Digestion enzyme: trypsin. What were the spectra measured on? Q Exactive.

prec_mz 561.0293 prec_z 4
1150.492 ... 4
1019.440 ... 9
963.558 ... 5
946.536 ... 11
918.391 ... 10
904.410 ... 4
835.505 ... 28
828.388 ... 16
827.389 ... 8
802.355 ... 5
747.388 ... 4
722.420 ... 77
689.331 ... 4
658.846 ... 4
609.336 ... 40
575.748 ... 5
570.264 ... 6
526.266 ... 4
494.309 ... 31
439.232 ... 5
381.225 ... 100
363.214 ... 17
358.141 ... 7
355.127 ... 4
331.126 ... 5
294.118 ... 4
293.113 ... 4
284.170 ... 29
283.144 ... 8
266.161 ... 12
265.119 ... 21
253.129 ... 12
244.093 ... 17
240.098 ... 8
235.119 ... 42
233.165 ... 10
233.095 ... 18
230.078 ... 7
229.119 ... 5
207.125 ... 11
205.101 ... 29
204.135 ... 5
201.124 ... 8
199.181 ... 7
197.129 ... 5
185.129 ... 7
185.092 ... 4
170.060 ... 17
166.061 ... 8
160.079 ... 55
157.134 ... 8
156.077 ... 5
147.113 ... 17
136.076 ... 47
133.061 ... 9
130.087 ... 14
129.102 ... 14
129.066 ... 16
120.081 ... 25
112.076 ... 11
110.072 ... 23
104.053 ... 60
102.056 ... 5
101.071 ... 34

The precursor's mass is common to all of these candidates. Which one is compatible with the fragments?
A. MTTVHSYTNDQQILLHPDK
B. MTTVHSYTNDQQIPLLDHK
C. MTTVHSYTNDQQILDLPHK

C. The matched b and y ions number 9 for A, 9 for B and 11 for C.

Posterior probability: 0.99
Ion assignments: 147.11 -> y1, 284.17 -> y2, 381.23 -> y3, 494.31 -> y4, 609.34 -> y5, 722.42 -> y6, 835.51 -> y7, 963.56 -> y8, 233.10 -> b2, 1150.49 -> b10, 575.75 -> b10^2, 129.10 -> y1-H2O, 130.09 -> y1-NH3, 266.16 -> y2-H2O, 363.21 -> y3-H2O, 946.54 -> y8-NH3, 802.36 -> b7-H2O, 205.10 -> a2, 201.12 -> int. TV, 207.13 -> int. PH-CO, 229.12 -> int. LD, 230.08 -> int. ND, 235.12 -> int. PH, 244.09 -> int. DQ, 265.12 -> int. YT, 331.13 -> int. TND, 439.23 -> int. TTVH, 101.07 -> imm. Q, 104.05 -> imm. M, 110.07 -> imm. H, 136.08 -> imm. Y